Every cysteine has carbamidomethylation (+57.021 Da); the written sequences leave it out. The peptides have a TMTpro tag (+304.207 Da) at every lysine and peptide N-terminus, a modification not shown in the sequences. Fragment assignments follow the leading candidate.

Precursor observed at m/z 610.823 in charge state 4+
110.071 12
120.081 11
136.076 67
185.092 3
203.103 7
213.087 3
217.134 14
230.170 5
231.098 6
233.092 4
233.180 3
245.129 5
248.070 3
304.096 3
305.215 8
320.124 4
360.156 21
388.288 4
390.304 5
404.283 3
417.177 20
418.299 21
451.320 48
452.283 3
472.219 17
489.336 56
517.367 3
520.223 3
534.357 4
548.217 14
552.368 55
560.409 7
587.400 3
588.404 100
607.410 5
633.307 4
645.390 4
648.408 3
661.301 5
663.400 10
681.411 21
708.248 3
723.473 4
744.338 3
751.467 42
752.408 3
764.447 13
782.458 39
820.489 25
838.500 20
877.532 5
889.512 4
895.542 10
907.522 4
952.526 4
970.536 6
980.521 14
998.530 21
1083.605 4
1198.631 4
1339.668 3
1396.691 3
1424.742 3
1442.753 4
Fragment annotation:
451.320: y1
552.368: y2
681.411: y3
782.458: y4
895.542: y5
1083.605: y7
1198.631: y8
1442.753: y10
418.299: b1
489.336: b2
588.404: b3
751.467: b4
838.500: b5
998.530: b6
534.357: y2-18
663.400: y3-18
764.447: y4-18
877.532: y5-18
1424.742: y10-18
820.489: b5-18
980.521: b6-18
1339.668: b9-18
1396.691: b10-18
390.304: a1
560.409: a3
723.473: a4
970.536: a6
203.103: int(TE-28)
213.087: int(TE-18)
217.134: int(PF-28)
231.098: int(TE)
245.129: int(PF)
248.070: int(SC)
304.096: int(DGM)
320.124: int(FDG)
360.156: int(PFD)
417.177: int(PFDG)
548.217: int(PFDGM)
661.301: int(PFDGMI)
120.081: immonium F
136.076: immonium Y
305.215: whole tag
Leading candidate: IAVYSCPFDGMITETK (99%)
Monoisotopic mass: 2439.2675 Da
Explained intensity: 88%
Backbone bonds with an ion: 13 of 15
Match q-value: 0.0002
From protein: T-complex protein 1 subunit theta (Cct8, D4ACB8)
Location: 239-254
Measured neutral mass: 2439.263 Da
Order not shown by the fragments: P7-F8, G10-M11

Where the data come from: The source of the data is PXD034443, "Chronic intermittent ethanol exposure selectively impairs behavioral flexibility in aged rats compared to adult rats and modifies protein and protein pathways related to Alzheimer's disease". The sample under study is from Rattus norvegicus. The sample: material: hippocampus; time: aged (70 weeks old at start); tmt mix: ethanol gavage and water gavage rats; fraction: 9. The digest was prepared with trypsin. MS used: Q Exactive HF.